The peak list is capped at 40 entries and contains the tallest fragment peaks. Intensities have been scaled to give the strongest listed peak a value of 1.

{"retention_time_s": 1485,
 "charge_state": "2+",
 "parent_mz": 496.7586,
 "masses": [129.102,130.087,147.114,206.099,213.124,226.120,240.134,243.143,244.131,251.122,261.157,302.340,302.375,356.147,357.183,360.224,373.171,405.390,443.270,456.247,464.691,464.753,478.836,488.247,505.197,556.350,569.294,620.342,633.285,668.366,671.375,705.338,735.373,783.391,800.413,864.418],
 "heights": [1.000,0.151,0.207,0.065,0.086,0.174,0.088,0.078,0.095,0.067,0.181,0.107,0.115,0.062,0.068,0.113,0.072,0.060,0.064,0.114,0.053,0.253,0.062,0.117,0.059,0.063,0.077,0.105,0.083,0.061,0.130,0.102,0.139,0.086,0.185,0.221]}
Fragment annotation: 147.114 y1 +K, 261.157 y2 +N, 360.224 y3 +V, 620.342 y5 +LM(+15.99), 735.373 y6 +D, 864.418 y7 +E, 373.171 b3 +KED, 633.285 b5 +LM(+15.99), 129.102 y1-H2O, 130.087 y1-NH3, 244.131 y2-NH3, 556.350 y5-CH4SO, 671.375 y6-CH4SO, 800.413 y7-CH4SO, 240.134 b2-H2O, 356.147 b3-NH3, 569.294 b5-CH4SO, 668.366 b6-CH4SO, 488.247 precursor-NH3++, 505.197 int. EDLM(+15.99)
Leading candidate: KEDLM(+15.99)VNK
Chance of being right: 0.99
Other contenders: none
PTMs: oxidation on M5
Elemental formula: C41H73N11O15S
Calculated monoisotopic mass: 991.5008 Da
Backbone bonds with an ion: 6 of 7
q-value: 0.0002
Protein: Mitochondrial 2-methylisocitrate lyase ICL2 (ICL2, Q12031)
Protein positions: 360-367
Species: Saccharomyces cerevisiae
Order not fixed by the main ion series: L4-M5

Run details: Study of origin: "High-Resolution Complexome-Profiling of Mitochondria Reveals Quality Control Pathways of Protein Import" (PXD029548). Origin (species): Saccharomyces cerevisiae. Sample conditions: material: isolated mitochondria; extract: digitonin-solubilised protein complexes, blue native gel slice; fraction: gel slice 113. The protein sample was treated with trypsin for digestion. Spectrometer: Orbitrap Exploris 480.